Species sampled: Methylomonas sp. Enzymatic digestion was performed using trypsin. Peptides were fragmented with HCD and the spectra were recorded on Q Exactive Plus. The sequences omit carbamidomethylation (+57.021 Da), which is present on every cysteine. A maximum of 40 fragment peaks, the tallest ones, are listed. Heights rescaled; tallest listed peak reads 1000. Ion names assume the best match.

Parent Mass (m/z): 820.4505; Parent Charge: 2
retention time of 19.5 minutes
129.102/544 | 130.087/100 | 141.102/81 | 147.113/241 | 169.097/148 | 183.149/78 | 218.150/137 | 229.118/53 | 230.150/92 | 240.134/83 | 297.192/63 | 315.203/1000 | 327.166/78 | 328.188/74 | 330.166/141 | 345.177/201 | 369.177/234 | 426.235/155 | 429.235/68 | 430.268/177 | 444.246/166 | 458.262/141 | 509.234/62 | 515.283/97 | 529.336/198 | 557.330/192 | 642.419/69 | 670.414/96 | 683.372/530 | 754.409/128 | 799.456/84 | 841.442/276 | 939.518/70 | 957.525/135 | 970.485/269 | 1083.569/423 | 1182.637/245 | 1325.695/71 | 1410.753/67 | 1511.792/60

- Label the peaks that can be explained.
  y1-18 129.102
y1-17 130.087
internal AP-28 141.102
y1 147.113
internal AP 169.097
y2 218.150
internal DI 229.118
b2 230.150
internal APA 240.134
y3-18 297.192
y3 315.203
b3-18 327.166
internal DIV 328.188
internal TDI 330.166
b3 345.177
internal PAAE 369.177
y4-18 426.235
internal TDIV 429.235
a4 430.268
y4 444.246
b4 458.262
y5 515.283
a5 529.336
b5 557.330
a6 642.419
b6 670.414
y7 683.372
y8 754.409
b7 799.456
y9 841.442
b9-18 939.518
b9 957.525
y10 970.485
y11 1083.569
y12 1182.637
b13 1325.695
y14 1410.753
y15 1511.792

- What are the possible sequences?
  KTDIVLESAPAAEPAK, very strong, 99%